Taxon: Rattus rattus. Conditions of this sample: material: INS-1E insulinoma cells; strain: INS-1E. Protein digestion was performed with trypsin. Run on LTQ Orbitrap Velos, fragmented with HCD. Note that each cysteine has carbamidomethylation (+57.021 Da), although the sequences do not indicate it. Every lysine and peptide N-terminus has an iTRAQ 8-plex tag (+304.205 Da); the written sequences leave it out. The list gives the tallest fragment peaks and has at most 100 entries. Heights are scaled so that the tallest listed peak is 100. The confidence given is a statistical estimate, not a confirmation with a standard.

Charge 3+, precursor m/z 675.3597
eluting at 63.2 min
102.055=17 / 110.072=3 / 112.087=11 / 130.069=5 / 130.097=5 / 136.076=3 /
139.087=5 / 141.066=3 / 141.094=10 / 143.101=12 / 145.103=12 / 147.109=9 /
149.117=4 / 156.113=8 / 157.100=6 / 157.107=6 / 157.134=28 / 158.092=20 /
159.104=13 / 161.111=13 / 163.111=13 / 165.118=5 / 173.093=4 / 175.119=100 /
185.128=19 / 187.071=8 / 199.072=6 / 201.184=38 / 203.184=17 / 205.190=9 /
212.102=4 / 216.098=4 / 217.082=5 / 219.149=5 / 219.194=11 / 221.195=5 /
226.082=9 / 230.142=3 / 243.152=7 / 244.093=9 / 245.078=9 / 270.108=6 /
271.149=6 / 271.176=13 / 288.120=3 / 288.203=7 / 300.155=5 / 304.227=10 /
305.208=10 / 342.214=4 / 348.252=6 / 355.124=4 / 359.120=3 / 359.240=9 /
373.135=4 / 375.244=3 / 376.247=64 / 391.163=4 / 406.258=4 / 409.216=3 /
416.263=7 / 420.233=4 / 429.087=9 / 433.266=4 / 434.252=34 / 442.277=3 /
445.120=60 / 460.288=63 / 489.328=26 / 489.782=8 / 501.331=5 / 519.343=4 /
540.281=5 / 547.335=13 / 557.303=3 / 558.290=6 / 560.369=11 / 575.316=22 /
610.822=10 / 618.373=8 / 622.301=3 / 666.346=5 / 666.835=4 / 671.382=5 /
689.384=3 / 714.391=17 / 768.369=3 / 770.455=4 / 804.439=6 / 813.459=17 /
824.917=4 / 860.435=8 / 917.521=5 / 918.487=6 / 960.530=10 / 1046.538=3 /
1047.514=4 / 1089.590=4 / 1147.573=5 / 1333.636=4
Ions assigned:
  175.119 y1
  376.247 b1
  460.288 y4
  157.134 int LA-CO
  489.328 b2
  575.316 y5
  158.092 y1-NH3
  185.128 int LA
  714.391 y6-NH3
  813.459 y7-NH3
  102.055 immonium E
  271.176 y2-NH3
  560.369 b3
  112.087 immonium R-NH3
  610.822 y10 2+
  305.208 intact tag
  960.530 y8-NH3
  359.240 y3
  244.093 int EN
  226.082 int EN-H2O
  245.078 int DE
  187.071 int AD
  860.435 b13-NH3 2+
  288.203 y2
  804.439 b5
  918.487 b6
  270.108 int DTA-H2O
  199.072 int DT-H2O
  348.252 a1
  157.107 y1-H2O
  558.290 y5-NH3
  666.346 y11-H2O 2+
  217.082 int DT
  300.155 int LAD
  824.917 y14 2+
  373.135 int ENE
  1047.514 b7
  666.835 y11-NH3 2+
  355.124 int ENE-H2O
  173.093 int TA
  216.098 int EN-CO
  391.163 int NEF
  342.214 y3-NH3
  359.120 int DEN
  442.277 y4-H2O
  768.369 y13 2+
  288.120 int DTA
  557.303 y5-H2O
Proposed peptide: ALADENEFVRDTALR (99%)
Error: -3.4 ppm | Intensity explained: 58% | Observed mass: 2023.057 Da | Stretches of unproven order: D4-E5, F8-R10